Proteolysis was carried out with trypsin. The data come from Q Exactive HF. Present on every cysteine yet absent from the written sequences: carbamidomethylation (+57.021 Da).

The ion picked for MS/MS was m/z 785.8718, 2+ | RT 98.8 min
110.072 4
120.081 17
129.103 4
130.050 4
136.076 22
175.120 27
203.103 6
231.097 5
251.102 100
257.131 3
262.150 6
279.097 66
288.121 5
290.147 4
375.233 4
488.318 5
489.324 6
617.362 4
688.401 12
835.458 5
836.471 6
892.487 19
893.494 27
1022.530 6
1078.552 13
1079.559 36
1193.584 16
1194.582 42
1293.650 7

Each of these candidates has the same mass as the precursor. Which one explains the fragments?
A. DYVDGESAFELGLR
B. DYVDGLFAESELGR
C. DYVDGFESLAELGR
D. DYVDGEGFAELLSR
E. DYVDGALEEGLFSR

D fits best. Looking at matched b and y ions, we get 5 for A, 4 for B, 4 for C, 11 for D and 5 for E.

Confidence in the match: very high, 99%
Peak assignments:
ion	m/z
y1+	175.120
y2+	262.150
y3+	375.233
y4+	488.318
y5+	617.362
y6+	688.401
y7+	835.458
y8+	892.487
y10+	1078.552
y11+	1193.584
b2+	279.097
a2+	251.102
immonium F	120.081
immonium Y	136.076